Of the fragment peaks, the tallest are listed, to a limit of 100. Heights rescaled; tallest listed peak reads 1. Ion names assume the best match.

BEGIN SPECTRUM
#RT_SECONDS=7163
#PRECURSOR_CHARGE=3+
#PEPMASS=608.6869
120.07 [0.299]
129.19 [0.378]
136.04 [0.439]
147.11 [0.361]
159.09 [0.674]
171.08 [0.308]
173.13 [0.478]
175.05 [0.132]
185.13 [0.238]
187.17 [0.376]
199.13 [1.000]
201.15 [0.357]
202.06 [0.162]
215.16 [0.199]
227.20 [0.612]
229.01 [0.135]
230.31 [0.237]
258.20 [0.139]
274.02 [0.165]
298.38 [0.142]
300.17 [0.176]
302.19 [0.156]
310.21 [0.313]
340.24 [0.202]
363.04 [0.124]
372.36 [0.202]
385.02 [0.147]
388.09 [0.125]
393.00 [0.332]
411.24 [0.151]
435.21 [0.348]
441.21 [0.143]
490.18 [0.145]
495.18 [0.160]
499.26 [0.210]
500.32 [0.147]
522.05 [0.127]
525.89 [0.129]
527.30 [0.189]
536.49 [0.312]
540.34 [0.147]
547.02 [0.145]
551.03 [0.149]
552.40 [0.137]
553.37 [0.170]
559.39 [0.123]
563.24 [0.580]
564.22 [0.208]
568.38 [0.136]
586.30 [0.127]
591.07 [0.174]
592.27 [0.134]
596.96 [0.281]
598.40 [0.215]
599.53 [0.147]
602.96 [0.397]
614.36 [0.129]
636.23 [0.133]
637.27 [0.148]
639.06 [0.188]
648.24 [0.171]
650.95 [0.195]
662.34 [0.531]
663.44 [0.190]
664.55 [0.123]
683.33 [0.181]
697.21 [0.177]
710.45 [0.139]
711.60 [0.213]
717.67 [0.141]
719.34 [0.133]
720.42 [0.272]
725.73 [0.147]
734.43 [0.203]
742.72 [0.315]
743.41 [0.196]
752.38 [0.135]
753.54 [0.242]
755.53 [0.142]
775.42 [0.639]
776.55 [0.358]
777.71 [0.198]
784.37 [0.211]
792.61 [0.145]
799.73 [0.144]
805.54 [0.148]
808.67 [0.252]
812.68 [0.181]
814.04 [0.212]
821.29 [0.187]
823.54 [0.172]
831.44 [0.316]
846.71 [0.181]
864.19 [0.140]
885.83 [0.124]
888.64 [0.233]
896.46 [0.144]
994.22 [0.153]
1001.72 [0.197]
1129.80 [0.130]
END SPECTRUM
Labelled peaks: 175.05 [y1 +R], 435.21 [y3 +IM[Oxidation]], 563.24 [y4 +Q], 662.34 [y5 +V], 775.42 [y6 +L], 536.49 [y9(2+) +PQA], 650.95 [y12(2+) +N[Deamidated]GG], 742.72 [y14(2+) +LA], 227.20 [b2 +LI], 340.24 [b3 +I], 199.13 [a2], 602.96 [prec-18(3+)], 564.22 [y4 isotope], 663.44 [y5 isotope], 776.55 [y6 isotope]
Interpretation: LIILAN[Deamidated]GGPQALVQIM[Oxidation]R
Conf.: 85%
Lower-ranked matches: LIILANGGPQ[Deamidated]ALVQIM[Oxidation]R, probability 10%
Elemental formula: C81H142N22O23S | Calculated monoisotopic mass: 1823.0339 Da | Precursor mass error: +2.7 ppm | Source protein: Junction plakoglobin (JUP, P14923) | Location: 304-320 | Residues whose order the peaks leave open: L4-A5, N6-G8, P9-A11, I15-M16

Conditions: Sample species: Homo sapiens. Experimental condition: material: neuron-derived exosomes from blood plasma; extract: L1CAM immunocapture, S-trap tryptic digest. Proteins were cut into peptides with trypsin. Spectra from Orbitrap Fusion, fragmentation method HCD. Low-resolution MS/MS; allow 0.5 m/z on fragment masses.